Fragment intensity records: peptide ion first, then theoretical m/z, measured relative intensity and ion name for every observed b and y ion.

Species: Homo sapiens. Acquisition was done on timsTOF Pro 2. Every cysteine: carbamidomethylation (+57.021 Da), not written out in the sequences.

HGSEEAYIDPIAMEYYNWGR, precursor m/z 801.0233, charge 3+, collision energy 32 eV
387.656/0.59 "b7++"
418.220/0.10 "y3"
444.198/0.45 "b8++"
494.220/0.46 "y7++"
501.712/0.35 "b9++"
532.263/0.60 "y4"
540.205/0.43 "b5"
550.238/0.88 "b10++"
559.740/0.50 "y8++"
595.258/0.37 "y9++"
606.780/0.33 "b11++"
611.242/0.91 "b6"
642.299/0.82 "b12++"
651.800/0.81 "y10++"
695.326/0.98 "y5"
700.327/0.42 "y11++"
757.840/0.53 "y12++"
774.305/0.86 "b7"
858.389/0.76 "y6"
887.389/0.39 "b8"
895.914/0.15 "y14++"
987.432/0.34 "y7"
1002.416/1.00 "b9"
1099.469/0.05 "b10"
1113.975/0.45 "b19++"
1118.472/0.11 "y8"
1189.510/0.24 "y9"
1212.553/0.10 "b11"
1283.590/0.20 "b12"
1399.646/0.22 "y11"
1414.631/0.22 "b13"
1514.673/0.44 "y12"

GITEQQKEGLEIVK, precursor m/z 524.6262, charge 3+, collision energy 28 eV
529.262/0.54 "b5"
601.392/0.39 "y5"
650.859/0.72 "y11++"
658.413/1.00 "y6"
701.383/0.85 "y12++"
787.456/0.65 "y7"
915.551/0.31 "y8"
1043.609/0.54 "y9"

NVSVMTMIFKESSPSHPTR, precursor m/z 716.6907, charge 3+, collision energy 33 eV
214.119/0.29 "b2"
276.167/0.25 "y2"
301.151/0.36 "b3"
347.685/0.25 "y6++"
373.219/0.19 "y3"
391.201/0.31 "y7++"
400.219/0.32 "b4"
510.278/0.31 "y4"
563.286/0.24 "y10++"
597.310/0.30 "y5"
632.307/0.10 "b6"
636.820/0.26 "y11++"
693.362/0.31 "y12++"
694.363/0.45 "y6"
758.882/0.20 "y13++"
781.395/0.03 "y7"
809.406/0.32 "y14++"
868.427/0.33 "y8"
874.927/0.52 "y15++"
876.432/0.26 "b8"
888.426/0.15 "b16++"
924.461/0.29 "y16++"
967.977/1.00 "y17++"
997.470/0.16 "y9"
1017.511/0.21 "y18++"
1023.500/0.18 "b9"
1125.565/0.14 "y10"
1272.633/0.27 "y11"
1385.717/0.13 "y12"

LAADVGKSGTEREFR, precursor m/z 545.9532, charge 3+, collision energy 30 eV
322.187/0.29 "y2"
371.193/0.20 "b4"
447.725/0.31 "y7++"
451.230/0.30 "y3"
491.241/0.26 "y8++"
555.289/0.83 "y9++"
583.799/1.00 "y10++"
607.331/0.26 "y4"
633.333/0.19 "y11++"
655.377/0.14 "b7"
690.847/0.78 "y12++"
726.365/0.62 "y13++"
731.370/0.18 "b14++"
761.884/0.62 "y14++"
837.421/0.08 "y6"
894.443/0.10 "y7"
981.475/0.03 "y8"
1109.570/0.17 "y9"
1166.591/0.06 "y10"

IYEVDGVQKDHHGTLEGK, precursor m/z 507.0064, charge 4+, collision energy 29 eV
277.155/0.36 "b2"
333.177/0.48 "y3"
371.198/0.75 "y7++"
439.728/0.60 "y8++"
446.261/0.43 "y4"
561.289/0.82 "y10++"
574.285/0.93 "b10++"
604.330/1.00 "y6"
620.293/0.46 "b5"
625.318/0.67 "y11++"
703.363/0.97 "y13++"
741.389/0.84 "y7"
760.876/0.48 "y14++"
776.383/0.43 "b7"
810.410/0.37 "y15++"
874.932/0.58 "y16++"
878.448/0.50 "y8"
993.475/0.33 "y9"
1121.570/0.06 "y10"